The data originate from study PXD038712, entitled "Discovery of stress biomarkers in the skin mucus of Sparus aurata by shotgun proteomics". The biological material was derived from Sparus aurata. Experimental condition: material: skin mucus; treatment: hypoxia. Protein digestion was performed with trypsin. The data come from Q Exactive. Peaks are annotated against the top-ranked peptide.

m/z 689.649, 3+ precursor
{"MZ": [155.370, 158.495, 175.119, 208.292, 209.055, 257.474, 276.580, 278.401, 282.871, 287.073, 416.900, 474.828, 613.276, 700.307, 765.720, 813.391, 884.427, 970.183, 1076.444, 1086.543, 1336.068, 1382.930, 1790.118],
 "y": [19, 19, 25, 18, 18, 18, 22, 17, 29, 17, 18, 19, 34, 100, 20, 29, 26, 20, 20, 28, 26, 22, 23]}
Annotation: 175.119 [y1], 613.276 [y5], 700.307 [y6], 813.391 [y7], 884.427 [y8]
Peptide matches: {"SGTVEPHEMSQAISSMGYR": "90%"}
Modifications: none
Calculated mass: 2065.9197 Da
Bonds covered: 5 of 18
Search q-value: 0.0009
Protein match: Grancalcin (GCA, A0A671YC44)
Position in protein: 165-183
Neutral mass: 2065.925 Da